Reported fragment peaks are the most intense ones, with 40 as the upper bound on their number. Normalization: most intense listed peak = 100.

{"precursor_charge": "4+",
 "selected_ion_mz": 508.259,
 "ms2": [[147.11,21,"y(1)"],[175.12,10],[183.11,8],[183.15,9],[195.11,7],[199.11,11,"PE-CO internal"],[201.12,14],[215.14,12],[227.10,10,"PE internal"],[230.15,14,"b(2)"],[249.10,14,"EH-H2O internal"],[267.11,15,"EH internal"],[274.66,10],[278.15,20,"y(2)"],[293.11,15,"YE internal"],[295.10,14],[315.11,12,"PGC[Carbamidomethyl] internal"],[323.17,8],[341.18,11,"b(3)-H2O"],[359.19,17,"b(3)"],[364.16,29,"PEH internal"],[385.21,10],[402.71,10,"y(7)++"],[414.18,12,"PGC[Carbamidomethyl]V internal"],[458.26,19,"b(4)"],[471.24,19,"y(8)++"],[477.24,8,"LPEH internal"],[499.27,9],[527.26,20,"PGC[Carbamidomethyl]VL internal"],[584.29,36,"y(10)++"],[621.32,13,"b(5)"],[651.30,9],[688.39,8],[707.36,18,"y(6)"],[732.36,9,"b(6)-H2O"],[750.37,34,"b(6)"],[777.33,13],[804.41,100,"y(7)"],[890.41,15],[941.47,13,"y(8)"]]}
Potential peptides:
1. TKEVYELPEHPGC[Carbamidomethyl]VLMK: very strong, 99%
Modified residues: carbamidomethylation on C13
Formula: C90H144N22O27S2
Explained intensity: 76%
Bond coverage: 11 of 16
Neutral mass: 2029.007 Da

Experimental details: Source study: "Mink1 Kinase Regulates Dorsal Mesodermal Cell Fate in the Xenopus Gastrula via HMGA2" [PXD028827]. Sample origin: Xenopus tropicalis. Note that the instrument was LTQ Orbitrap Elite.